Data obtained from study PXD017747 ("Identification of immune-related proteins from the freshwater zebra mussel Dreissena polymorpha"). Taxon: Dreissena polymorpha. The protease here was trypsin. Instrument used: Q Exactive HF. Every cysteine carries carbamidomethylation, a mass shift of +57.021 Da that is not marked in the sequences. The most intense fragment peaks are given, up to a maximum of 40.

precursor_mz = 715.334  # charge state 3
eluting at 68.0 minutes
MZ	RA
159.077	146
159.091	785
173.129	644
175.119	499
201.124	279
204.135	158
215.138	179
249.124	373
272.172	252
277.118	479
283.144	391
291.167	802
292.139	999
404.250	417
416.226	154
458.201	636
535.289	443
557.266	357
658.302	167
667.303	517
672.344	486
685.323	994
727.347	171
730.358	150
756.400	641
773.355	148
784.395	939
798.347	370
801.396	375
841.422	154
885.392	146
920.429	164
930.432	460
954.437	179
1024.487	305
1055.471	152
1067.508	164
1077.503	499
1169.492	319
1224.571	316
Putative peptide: K[Carbamyl]HFETSFFFEEHMISGK [weak, 55%] or [Carbamyl]-KHFETSFFFEEHMISGK [very weak, 35%]
The site of the modification is ambiguous.
Observed mass: 2142.980 Da
Peaks accounted for, assuming the first: 204.135 -> y2+, 291.167 -> y3+, 292.139 -> b2-NH3+, 404.250 -> y4+, 535.289 -> y5+, 658.302 -> y16+++, 672.344 -> y6+, 773.355 -> b6+, 801.396 -> y7+, 920.429 -> b7+, 930.432 -> y8+, 1067.508 -> b8+, 1077.503 -> y9+, 1224.571 -> y10+